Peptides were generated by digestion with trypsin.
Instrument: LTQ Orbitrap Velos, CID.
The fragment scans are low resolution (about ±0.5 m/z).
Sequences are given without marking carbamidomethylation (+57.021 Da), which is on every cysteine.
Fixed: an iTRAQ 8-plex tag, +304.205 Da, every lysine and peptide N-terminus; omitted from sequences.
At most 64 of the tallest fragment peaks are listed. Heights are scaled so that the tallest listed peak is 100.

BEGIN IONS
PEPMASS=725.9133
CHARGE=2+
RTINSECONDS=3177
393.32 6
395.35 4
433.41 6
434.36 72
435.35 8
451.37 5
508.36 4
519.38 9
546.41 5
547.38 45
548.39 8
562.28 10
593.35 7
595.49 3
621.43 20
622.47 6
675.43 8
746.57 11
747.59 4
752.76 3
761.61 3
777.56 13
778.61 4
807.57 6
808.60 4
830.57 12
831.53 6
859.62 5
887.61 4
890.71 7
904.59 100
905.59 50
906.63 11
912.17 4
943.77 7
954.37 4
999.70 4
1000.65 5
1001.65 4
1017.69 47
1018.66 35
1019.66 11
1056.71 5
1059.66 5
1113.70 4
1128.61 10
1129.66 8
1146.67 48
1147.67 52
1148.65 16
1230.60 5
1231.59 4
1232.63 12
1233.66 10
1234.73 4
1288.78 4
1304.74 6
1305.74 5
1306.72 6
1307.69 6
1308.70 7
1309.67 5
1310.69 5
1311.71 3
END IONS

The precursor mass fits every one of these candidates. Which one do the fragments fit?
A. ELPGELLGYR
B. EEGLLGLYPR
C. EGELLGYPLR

Which one? A, ELPGELLGYR. Ion matches (b and y): 12 for A, 5 for B and 4 for C.

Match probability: 0.99
Identified fragments: 904.59 = y8, 434.36 = b1, 905.59 = y8 M+1, 1017.69 = y9, 547.38 = b2, 1018.66 = y9 M+1, 621.43 = y5, 830.57 = b5, 519.38 = a2, 435.35 = b1 M+1, 548.39 = b2 M+1, 943.77 = b6, 807.57 = y7, 622.47 = y5 M+1, 831.53 = b5 M+1, 1056.71 = b7, 1000.65 = y9-NH3, 508.36 = y4, 808.60 = y7 M+1, 887.61 = y8-NH3, 395.35 = y3, 999.70 = y9-H2O, 1113.70 = b8